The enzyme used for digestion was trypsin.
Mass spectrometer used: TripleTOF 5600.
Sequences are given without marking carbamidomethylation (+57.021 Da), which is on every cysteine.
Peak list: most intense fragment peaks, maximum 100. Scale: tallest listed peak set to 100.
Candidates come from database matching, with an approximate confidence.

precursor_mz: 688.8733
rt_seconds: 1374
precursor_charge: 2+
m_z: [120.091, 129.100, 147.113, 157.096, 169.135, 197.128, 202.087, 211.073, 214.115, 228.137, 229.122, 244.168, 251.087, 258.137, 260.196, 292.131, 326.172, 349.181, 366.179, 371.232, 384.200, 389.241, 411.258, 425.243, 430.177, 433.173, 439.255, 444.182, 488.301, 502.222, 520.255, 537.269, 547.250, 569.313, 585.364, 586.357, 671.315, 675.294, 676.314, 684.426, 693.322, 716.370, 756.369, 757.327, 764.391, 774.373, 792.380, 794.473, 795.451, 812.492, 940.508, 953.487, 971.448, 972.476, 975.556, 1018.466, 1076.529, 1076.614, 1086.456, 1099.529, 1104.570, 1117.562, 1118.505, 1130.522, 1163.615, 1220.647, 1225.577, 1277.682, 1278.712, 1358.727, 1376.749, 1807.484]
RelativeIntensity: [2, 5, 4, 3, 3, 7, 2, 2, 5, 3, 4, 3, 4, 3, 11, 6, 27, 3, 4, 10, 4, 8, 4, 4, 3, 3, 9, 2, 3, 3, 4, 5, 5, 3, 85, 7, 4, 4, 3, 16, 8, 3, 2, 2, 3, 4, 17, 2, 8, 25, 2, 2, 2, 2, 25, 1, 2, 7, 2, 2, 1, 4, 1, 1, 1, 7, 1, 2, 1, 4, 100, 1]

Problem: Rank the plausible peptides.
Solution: VGGSTYQVPVEIK (confidence 99%)

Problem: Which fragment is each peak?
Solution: 1376.75: prec, 585.36: y5, 326.17: int. PVE, 812.49: y7, 975.56: y8, 792.38: b8, 684.43: y6, 260.20: y2, 371.23: y3-H2O, 439.26: int. PVEI, 693.32: b7, 389.24: y3, 795.45: y7-NH3, 1076.61: y9, 197.13: int. VP, 1220.65: y11, 292.13: int. YQ, 214.12: b3, 129.10: a2, 547.25: b6-H2O, 147.11: y1, 425.24: int. VPVE, 774.37: b8-H2O, 1117.56: b11, 488.30: y4, 169.14: int. VP-CO, 764.39: a8, 157.10: b2, 228.14: int. QV, 1277.68: y12, 794.47: y7-H2O, 1099.53: b11-H2O, 1163.62: y10

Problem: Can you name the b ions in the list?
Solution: b2, b3, b7, b8 and b11.

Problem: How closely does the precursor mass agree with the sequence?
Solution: The computed m/z is 688.8746; the error is therefore -1.9 ppm.

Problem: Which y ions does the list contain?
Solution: y1, y2, y3, y4, y5, y6, y7, y8, y9, y10, y11 and y12.